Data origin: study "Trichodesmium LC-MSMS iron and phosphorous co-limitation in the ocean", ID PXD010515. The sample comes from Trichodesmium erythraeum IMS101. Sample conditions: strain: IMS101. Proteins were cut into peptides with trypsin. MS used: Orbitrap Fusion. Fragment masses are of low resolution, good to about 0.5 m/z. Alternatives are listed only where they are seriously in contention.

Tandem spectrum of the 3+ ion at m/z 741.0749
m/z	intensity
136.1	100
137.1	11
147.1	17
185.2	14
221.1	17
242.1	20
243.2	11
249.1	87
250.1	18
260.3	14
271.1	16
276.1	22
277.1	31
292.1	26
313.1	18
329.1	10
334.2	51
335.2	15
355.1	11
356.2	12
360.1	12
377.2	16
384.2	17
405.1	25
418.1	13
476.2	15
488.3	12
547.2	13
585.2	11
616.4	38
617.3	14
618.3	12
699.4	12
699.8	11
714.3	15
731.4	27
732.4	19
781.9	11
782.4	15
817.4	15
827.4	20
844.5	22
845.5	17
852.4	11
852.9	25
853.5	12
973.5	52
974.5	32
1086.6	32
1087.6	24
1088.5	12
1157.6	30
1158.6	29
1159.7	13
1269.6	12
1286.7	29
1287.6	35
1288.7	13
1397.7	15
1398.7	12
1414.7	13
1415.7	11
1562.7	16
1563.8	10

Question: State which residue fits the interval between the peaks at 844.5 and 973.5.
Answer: Observed 129.0, residue mass 129.0, matched to glutamate (E).

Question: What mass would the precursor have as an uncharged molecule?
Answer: The calculation (m/z − 1.00728) × 3 returns 2220.203 Da.

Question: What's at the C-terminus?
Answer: It is lysine (K).

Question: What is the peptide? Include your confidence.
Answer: LYGAIAAFQEAIEIDKDILK
How sure: secure

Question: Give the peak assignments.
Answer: 147.1 (y1 +K), 260.3 (y2 +L), 488.3 (y4 +DI), 616.4 (y5 +K), 731.4 (y6 +D), 844.5 (y7 +I), 973.5 (y8 +E), 1086.6 (y9 +I), 1157.6 (y10 +A), 1286.7 (y11 +E), 1414.7 (y12 +Q), 781.9 (y13^2 +F), 817.4 (y14^2 +A), 852.9 (y15^2 +A), 277.1 (b2 +LY), 334.2 (b3 +G), 405.1 (b4 +A), 242.1 (y2-18), 355.1 (y3-18), 356.2 (y3-17), 714.3 (y6-17), 1397.7 (y12-17), 249.1 (a2), 377.2 (a4), 136.1 (Imm-Y), 617.3 (y5 13C), 974.5 (y8 13C), 1087.6 (y9 13C), 1398.7 (y12-17 13C), 1415.7 (y12 13C)